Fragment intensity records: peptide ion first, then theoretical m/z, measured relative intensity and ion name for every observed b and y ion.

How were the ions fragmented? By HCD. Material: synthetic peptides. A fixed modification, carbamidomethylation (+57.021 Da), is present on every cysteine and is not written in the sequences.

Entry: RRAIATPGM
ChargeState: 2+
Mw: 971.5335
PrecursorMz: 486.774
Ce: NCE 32
mz: [150.058, 207.080, 249.169, 284.688, 304.133, 335.211, 383.738, 384.247, 405.180, 412.248, 568.368, 669.415, 823.490]
i: [12.0, 4.1, 2.4, 5.0, 100.0, 31.0, 4.6, 2.4, 9.2, 24.4, 4.8, 2.7, 3.2]
ann: ["y1", "y2", "b4^2", "b5^2", "y3", "b6^2", "b7^2", "b3", "y4", "b8^2", "b5", "b6", "b8"]

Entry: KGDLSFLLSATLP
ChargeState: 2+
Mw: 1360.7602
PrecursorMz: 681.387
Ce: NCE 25
mz: [116.071, 229.155, 437.755, 481.271, 567.314, 761.419, 874.503, 948.540, 961.535, 1032.572, 1133.620, 1246.704]
i: [100.0, 40.5, 10.1, 19.6, 23.6, 16.0, 52.1, 9.2, 15.7, 22.2, 69.8, 57.6]
ann: ["y1", "y2", "b8^2", "b9^2", "b11^2", "b7", "b8", "y9", "b9", "b10", "b11", "b12"]

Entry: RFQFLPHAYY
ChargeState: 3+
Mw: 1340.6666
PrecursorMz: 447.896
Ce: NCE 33
mz: [182.081, 216.621, 304.177, 346.698, 432.235, 463.753, 499.272, 553.241, 579.304, 650.293, 692.388]
i: [54.2, 7.7, 13.4, 8.4, 100.0, 39.3, 8.0, 10.4, 98.4, 42.9, 37.9]
ann: ["y1", "b3^2", "b2", "b5^2", "b3", "b7^2", "b8^2", "y4", "b4", "y5", "b5"]